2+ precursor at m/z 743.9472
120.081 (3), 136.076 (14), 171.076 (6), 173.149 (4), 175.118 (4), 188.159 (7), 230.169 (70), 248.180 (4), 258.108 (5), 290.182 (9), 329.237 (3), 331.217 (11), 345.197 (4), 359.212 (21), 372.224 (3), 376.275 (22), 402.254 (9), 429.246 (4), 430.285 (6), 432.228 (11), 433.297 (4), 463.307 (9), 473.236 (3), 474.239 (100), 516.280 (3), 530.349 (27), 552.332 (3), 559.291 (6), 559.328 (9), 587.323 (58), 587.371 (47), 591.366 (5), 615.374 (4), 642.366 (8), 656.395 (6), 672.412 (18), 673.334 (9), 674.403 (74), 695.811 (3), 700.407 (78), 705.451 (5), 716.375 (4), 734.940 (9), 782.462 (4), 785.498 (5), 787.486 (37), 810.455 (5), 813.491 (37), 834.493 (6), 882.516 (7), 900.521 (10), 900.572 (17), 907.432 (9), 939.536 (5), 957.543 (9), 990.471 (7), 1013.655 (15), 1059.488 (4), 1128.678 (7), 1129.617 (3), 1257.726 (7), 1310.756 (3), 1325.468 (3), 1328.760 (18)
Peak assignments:
- y1, 376.28
- y2, 433.30
- y3, 530.35
- y4, 587.37
- y5, 674.40
- y6, 787.49
- y7, 900.57
- y8, 1013.66
- y9, 1128.68
- b1, 359.21
- b2, 474.24
- b3, 587.32
- b4, 700.41
- b5, 813.49
- b6, 900.52
- b7, 957.54
- y5-H2O, 656.40
- b6-H2O, 882.52
- b7-H2O, 939.54
- a1, 331.22
- a3, 559.33
- a4, 672.41
- a5, 785.50
- prec-H2O++, 734.94
- cleaved tag, 230.17
Match: (tmt)-EDLLISGPGK(tmt)
Confidence: 99%
Modifications: a TMT 6/10/11-plex tag on the N-terminus and a TMT 6/10/11-plex tag on K10
Precursor mass error: -0.7 ppm
Bonds covered: 9 of 9
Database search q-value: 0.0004
Order not fixed by the main ion series: none

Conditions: Proteolysis: trypsin. Spectra were acquired on Orbitrap Fusion Lumos.